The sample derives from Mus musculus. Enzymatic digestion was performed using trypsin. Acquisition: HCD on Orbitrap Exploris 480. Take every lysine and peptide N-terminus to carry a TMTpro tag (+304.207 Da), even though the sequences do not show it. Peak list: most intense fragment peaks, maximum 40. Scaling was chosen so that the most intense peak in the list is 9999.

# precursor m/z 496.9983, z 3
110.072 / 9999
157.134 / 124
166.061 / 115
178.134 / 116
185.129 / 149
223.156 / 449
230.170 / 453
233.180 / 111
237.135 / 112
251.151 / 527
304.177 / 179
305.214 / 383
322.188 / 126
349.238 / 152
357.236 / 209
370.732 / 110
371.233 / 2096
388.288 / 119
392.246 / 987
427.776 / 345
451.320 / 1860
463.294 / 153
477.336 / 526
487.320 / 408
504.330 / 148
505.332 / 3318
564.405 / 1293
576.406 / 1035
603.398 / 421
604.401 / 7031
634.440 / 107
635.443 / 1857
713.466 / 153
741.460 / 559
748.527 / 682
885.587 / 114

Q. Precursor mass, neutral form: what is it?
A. 1487.973 Da, i.e. (m/z − 1.00728) × 3.

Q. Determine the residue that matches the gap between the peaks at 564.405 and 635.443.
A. Observed difference: 71.038. Matching residue: alanine (A). Residue mass: 71.037.

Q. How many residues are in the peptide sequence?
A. The peptide has 8 residues.

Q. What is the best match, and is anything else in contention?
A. SLVHLALK - 99%

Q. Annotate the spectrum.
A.
immonium H	110.07
int. LA-CO	157.13
int. LA	185.13
int. HL-CO	223.16
int. VH	237.14
int. HL	251.15
whole tag	305.21
int. HLA	322.19
b4++	371.23
b1+	392.25
b5++	427.78
y1+	451.32
b6++	463.29
a2+	477.34
b2-H2O+	487.32
b2+	505.33
y2+	564.41
a3+	576.41
b3+	604.40
y3+	635.44
a4+	713.47
b4+	741.46
y4+	748.53
y5+	885.59

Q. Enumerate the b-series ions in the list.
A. b1, b2, b3, b4, b5 and b6.

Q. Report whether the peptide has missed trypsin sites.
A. No missed sites.